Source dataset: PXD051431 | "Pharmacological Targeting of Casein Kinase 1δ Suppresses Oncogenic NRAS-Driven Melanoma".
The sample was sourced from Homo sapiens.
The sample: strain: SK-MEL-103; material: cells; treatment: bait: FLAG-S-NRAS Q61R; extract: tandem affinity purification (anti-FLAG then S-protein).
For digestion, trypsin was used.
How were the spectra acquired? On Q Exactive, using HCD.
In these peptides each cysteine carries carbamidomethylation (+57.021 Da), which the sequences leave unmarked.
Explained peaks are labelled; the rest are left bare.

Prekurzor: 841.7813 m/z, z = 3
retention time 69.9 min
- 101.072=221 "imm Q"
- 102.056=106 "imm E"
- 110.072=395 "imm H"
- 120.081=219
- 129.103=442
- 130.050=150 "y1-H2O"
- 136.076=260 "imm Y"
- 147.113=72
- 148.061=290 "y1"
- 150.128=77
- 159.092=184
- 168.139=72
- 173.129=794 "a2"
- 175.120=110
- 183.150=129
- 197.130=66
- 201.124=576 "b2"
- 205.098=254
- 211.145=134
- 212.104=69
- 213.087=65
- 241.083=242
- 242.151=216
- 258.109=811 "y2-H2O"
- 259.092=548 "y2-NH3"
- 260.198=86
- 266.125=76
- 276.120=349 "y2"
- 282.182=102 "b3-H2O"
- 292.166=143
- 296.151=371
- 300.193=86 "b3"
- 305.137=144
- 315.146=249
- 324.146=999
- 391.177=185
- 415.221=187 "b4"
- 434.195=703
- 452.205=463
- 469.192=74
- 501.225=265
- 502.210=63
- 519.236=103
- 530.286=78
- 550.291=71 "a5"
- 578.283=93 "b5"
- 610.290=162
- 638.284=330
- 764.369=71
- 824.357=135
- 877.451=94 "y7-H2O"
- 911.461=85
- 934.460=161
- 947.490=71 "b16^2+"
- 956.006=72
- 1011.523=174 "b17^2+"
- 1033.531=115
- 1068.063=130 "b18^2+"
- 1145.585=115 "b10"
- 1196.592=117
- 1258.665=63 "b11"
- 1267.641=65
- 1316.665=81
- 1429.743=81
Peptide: SIVDYKPNLDLLEQQHQLIQE, 99%
PTMs: none; Mass error: +8.1 ppm; Intensity explained: 42%; Bonds covered: 11 of 20; Protein: Alpha-actinin-4 (ACTN4, O43707); Residues whose order the peaks leave open: S1-I2, K6-D10, L12-H16